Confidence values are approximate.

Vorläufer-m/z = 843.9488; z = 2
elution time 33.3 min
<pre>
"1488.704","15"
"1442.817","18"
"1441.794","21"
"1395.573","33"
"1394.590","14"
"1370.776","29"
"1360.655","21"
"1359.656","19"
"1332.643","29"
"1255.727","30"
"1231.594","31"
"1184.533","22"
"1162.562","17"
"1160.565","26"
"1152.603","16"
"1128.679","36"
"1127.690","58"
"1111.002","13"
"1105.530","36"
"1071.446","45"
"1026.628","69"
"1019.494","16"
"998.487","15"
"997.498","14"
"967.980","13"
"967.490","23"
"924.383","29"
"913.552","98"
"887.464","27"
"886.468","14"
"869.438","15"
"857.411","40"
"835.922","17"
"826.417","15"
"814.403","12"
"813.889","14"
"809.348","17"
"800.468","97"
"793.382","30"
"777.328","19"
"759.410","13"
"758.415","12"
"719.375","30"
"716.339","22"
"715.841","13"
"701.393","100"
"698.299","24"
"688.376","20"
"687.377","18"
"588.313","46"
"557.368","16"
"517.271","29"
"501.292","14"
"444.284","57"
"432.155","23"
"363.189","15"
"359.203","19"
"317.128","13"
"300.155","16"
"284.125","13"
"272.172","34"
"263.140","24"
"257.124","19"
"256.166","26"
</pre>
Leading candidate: MNADQTLLVLASASPR
Estimated confidence: 99%
Other candidates: -
Modified residues: none; Chemical formula: C71H123N21O24S; Bond coverage: 12 of 15; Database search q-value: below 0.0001; Protein match: dTTP/UTP pyrophosphatase (MXAN_2642, Q1D912); Taxon: Myxococcus xanthus; Order not shown by the fragments: M1-N2, S12-A13, P15-R16
Fragment assignments: y2 at 272.172 | y3 at 359.203 | y5 at 517.271 | y6 at 588.313 | y7 at 701.393 | y8 at 800.468 | y9 at 913.552 | y10 at 1026.628 | y11 at 1127.690 | y12 at 1255.727 | y13 at 1370.776 | y14 at 1441.794 | b3 at 317.128 | b4 at 432.155 | b11-H2O at 1152.603
Probably co-isolated: TPEGAAYTFSWLTDK, 2+, precursor 843.90. Ions: y3 at 363.189 | y8 at 997.498 | y9 at 1160.565 | y10 at 1231.594 | y12 at 1359.656 | y13 at 1488.704

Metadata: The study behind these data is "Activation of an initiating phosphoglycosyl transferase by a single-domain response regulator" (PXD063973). Sample origin: Myxococcus xanthus DK 1622. Sample conditions: strain: DK1622 background; material: cells. Digested with trypsin. Recorded with HCD fragmentation (instrument: Orbitrap Exploris 480).